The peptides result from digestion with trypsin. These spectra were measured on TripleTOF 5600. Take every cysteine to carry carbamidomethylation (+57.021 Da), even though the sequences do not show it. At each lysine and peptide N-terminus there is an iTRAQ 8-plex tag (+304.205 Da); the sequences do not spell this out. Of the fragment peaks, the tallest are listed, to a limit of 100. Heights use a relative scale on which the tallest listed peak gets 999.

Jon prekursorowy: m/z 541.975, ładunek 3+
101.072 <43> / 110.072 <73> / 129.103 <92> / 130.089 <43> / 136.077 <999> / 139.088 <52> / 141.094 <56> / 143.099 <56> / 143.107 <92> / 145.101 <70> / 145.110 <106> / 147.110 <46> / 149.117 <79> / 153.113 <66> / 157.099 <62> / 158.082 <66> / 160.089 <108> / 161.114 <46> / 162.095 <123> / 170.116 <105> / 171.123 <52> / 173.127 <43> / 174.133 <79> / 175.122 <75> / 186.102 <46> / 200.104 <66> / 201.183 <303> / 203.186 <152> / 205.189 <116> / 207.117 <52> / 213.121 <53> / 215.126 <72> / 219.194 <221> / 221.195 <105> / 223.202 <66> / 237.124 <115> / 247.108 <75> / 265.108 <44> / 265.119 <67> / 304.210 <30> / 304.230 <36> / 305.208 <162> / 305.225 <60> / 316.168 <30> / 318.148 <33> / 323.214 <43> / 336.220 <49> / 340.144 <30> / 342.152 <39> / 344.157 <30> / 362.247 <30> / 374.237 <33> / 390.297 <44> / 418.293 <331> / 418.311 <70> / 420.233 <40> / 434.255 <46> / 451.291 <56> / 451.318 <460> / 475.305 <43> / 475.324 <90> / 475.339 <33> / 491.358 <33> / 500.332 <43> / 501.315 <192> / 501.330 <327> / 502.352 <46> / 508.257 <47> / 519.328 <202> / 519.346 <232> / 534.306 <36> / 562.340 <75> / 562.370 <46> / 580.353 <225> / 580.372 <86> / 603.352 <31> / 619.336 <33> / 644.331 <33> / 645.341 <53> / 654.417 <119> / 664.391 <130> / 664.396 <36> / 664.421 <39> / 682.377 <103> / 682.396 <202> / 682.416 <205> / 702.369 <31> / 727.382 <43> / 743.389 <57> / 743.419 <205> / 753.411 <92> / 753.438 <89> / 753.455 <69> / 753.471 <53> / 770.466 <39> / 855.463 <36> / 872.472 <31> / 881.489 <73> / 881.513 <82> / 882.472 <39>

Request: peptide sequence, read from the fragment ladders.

Precursor neutral mass is 1622.903 Da (m/z 541.975, charge state 3+).

y series | from C-terminus | start H2O + H+ (19.018):
y1 451.318: +432.300 = K(+304.21)
y2 580.353: +129.035 = E
y3 743.419: +163.066 = Y
From: last y ion; to: whole peptide (MH+); difference: 880.49 = an unread stretch

The b-ion series, read from the N-terminus, with a start of 1.007 (one proton):
b1 418.293: +417.286 = L/I with the terminal +304.21
b2 519.346: +101.053 = T
b3 682.416: +163.070 = Y
b4 753.438: +71.022 = A
b5 881.513: +128.075 = Q
Beyond the last b ion, up to the whole peptide (MH+, less water): 724.39 = an unread stretch

The match is the peptide ITYAQYEK. Its calculated mass is 1622.913 Da. Telling L from I takes more than these masses.

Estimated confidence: 99%
Ions assigned:
- 101.072: immonium Q
- 136.077: immonium Y
- 390.297: a1
- 418.293: b1
- 451.318: y1
- 491.358: a2
- 501.330: b2-H2O
- 519.346: b2
- 562.340: y2-H2O
- 580.353: y2
- 654.417: a3
- 664.396: b3-H2O
- 682.416: b3
- 743.419: y3
- 753.438: b4
- 881.513: b5